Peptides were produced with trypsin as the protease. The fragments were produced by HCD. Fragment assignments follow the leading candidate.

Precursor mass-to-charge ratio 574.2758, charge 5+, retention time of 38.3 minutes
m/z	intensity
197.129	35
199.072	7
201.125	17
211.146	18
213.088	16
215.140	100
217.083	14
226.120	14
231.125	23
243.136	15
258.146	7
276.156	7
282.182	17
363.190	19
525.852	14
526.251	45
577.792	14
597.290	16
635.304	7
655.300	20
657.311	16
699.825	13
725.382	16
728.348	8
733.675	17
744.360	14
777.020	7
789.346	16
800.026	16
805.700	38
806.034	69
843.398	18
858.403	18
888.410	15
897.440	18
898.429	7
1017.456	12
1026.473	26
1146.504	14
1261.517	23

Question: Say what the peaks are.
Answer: 276.156 [y2 +EK], 363.190 [y3 +S], 526.251 [y4 +Y], 655.300 [y5 +E], 897.440 [y7 +NK], 1026.473 [y8 +E], 577.792 [y9++ +K], 635.304 [y10++ +D], 699.825 [y11++ +E], 733.675 [y18+++], 805.700 [y20+++ +SE], 843.398 [y21+++ +L], 525.852 [y22^5 +P], 243.136 [b2 +EI], 258.146 [y2-H2O], 215.140 [a2], 199.072 [internal-SE-H2O], 201.125 [internal-LS], 211.146 [internal-IP], 217.083 [internal-SE], 657.311 [internal-PLSETE], 806.034 [y20+++ isotope]

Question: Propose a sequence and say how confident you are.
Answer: EIPLSETERGEVEEDKENKEYSEK
Confidence: 0.99